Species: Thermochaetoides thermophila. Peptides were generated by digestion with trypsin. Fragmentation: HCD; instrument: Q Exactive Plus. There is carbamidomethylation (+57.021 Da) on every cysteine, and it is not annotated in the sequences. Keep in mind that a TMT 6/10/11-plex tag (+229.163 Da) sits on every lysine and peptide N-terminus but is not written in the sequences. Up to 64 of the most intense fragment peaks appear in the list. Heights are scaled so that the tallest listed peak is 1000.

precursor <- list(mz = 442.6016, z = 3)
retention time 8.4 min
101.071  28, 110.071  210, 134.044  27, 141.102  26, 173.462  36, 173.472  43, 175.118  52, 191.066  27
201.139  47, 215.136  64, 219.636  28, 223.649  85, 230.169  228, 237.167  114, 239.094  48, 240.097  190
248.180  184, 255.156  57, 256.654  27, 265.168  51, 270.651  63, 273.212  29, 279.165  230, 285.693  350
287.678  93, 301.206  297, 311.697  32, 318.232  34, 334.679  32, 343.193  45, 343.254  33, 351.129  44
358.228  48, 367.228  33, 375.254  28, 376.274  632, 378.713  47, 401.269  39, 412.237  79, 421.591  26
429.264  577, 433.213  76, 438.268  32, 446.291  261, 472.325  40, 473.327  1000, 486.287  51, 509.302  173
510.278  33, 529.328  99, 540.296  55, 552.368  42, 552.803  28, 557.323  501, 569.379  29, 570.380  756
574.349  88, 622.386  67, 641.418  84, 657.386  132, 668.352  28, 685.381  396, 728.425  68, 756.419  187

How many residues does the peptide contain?
The peptide is 8 residues long.

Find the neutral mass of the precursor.
Using (m/z − 1.00728) × 3, the mass is 1324.783 Da.

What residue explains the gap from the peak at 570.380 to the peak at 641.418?
The residue matching the gap of 71.038 is alanine (A), residue mass 71.037.

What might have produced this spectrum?
AQQQAPPK, 99%

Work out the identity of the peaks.
101.071 is immonium Q, 230.169 is intact tag, 237.167 is y2++, 273.212 is a1, 285.693 is y3++, 301.206 is b1, 376.274 is y1, 401.269 is a2, 412.237 is b2-NH3, 429.264 is b2, 473.327 is y2, 529.328 is a3, 540.296 is b3-NH3, 552.368 is y3-H2O, 557.323 is b3, 570.380 is y3, 641.418 is y4, 657.386 is a4, 668.352 is b4-NH3, 685.381 is b4, 728.425 is a5, 756.419 is b5